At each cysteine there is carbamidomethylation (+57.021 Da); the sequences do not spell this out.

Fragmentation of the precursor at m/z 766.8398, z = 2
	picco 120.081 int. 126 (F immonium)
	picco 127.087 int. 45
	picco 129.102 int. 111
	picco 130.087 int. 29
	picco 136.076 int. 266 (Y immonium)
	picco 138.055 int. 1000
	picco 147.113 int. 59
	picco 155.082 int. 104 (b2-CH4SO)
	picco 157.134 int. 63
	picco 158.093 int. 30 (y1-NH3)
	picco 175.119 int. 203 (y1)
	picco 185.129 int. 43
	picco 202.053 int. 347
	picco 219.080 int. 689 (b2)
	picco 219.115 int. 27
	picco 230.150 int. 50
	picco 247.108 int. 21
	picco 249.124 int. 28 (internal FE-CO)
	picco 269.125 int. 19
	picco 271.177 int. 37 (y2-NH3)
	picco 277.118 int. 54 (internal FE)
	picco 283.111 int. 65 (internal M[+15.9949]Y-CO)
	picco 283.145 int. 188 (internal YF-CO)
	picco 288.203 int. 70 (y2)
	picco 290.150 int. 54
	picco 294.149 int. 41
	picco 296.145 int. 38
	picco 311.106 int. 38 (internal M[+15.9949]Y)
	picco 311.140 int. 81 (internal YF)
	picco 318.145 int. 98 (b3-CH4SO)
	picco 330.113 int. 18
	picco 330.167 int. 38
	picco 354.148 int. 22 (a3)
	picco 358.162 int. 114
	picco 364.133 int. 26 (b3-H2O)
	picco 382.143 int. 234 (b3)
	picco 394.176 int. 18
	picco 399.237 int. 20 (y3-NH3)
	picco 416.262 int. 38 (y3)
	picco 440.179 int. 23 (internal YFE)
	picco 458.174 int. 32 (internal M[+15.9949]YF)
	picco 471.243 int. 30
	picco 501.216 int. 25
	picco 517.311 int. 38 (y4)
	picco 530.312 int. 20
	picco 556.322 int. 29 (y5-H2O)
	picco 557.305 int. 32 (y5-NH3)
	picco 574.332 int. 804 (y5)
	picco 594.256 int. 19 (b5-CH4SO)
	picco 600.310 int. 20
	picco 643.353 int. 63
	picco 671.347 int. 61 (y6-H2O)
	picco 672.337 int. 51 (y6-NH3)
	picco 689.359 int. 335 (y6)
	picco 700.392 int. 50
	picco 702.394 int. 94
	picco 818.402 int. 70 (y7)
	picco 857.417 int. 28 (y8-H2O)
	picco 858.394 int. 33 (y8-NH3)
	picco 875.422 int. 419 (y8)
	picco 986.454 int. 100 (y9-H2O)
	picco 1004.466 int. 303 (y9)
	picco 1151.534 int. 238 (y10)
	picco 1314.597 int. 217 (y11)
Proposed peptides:
- AM[+15.9949]YFEGEN[+0.9840]GTQIR (prob. 0.99)
Modifications: oxidation on M2 and deamidation on N8 | Share of listed intensity explained: 68% | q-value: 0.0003 | Protein match: Elongation factor G 2 (fusA2, Q73NV3) | Residues: 184-196 | Taxon: Treponema denticola | Observed mass: 1531.665 Da | Stretches of unproven order: A1-M2

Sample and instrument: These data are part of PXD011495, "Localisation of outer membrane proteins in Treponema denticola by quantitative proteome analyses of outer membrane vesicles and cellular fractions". Sampled organism(s): Treponema denticola ATCC 35405. The sample: strain: ATCC 35405. Digestion enzyme: trypsin. Instrument = Q Exactive; fragmentation = HCD.